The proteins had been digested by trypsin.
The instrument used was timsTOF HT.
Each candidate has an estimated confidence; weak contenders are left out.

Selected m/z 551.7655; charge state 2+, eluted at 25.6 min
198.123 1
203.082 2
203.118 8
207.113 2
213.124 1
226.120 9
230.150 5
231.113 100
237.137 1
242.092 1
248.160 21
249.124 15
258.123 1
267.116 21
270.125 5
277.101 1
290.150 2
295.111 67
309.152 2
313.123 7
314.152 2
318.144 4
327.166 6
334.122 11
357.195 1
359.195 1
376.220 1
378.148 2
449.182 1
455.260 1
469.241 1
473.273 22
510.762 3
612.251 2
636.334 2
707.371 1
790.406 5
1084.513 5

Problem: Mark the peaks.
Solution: {"248.160": "y(2)", "376.220": "y(3)", "473.273": "y(4)", "237.137": "y(4)++", "636.334": "y(5)", "707.371": "y(6)", "295.111": "b(2)", "230.150": "y(2)-H2O", "359.195": "y(3)-NH3", "455.260": "y(4)-H2O", "790.406": "y(7)-H2O", "469.241": "y(8)-H2O++", "231.113": "b(2)-CH4SO", "277.101": "b(2)-H2O", "378.148": "b(3)-H2O", "449.182": "b(4)-H2O", "612.251": "b(5)-H2O", "267.116": "a(2)", "198.123": "internal PQ-CO", "226.120": "internal PQ", "249.124": "internal FT", "327.166": "internal PQT"}

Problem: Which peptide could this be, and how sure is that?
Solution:
  M(+15.99)FTAYPQTK	99%

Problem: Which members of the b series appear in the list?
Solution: b2.

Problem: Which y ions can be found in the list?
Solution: y2, y3, y4, y5 and y6.